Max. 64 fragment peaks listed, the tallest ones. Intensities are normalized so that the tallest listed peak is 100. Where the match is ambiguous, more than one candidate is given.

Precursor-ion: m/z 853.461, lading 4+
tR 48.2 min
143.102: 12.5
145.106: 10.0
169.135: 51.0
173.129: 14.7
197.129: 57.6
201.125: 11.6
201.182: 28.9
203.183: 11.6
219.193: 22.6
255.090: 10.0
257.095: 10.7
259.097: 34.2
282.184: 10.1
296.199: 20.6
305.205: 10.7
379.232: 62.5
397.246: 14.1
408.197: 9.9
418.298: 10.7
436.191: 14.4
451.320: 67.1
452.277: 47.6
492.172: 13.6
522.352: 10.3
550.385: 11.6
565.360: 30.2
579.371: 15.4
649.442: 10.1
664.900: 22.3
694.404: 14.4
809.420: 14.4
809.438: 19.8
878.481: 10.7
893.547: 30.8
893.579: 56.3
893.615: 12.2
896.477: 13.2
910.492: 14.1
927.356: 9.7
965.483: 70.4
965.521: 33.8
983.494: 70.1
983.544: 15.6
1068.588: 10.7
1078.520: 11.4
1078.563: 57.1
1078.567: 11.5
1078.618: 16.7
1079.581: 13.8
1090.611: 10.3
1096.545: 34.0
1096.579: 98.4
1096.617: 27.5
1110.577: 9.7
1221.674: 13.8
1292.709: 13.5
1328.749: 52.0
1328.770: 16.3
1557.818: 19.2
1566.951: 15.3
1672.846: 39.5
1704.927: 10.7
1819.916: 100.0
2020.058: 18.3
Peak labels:
y1	451.320
y2	550.385
y5	893.579
y9	1328.770
y11	1557.818
b1	452.277
b2	565.360
b3	694.404
b4	809.438
b5	896.477
b6	983.494
b7	1096.579
b9	1292.709
b6-H2O	965.483
b7-H2O	1078.567
a7	1068.588
internal-SIPV	397.246
internal-PSNH	436.191
Top hit: [iTRAQ8plex]-FIEDSSIPVVTVFNNDPSNHPFVVK[iTRAQ8plex] selected as M+1
Estimated confidence: low, 45%
Close rivals: [iTRAQ8plex]-FIEDSSIPVVTVFN[Deamidated]NDPSNHPFVVK[iTRAQ8plex] (very low, 30%); [iTRAQ8plex]-FIEDSSIPVVTVFNN[Deamidated]DPSNHPFVVK[iTRAQ8plex] (very low, 15%); something else (very low, 10%)
From protein: Protein disulfide-isomerase (Ahy_A07g033739, A0A445C9Y8) | Taxon: Arachis hypogaea | Observed mass: 3409.815 Da (M+1 peak)

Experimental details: The biological source of the sample is Arachis hypogaea. Recorded for this sample: run type: fraction series; material: shell; extract: high-pH reversed-phase peptide fraction; itraq channels: mixed treatment conditions. enzyme=trypsin. MS used: TripleTOF 5600.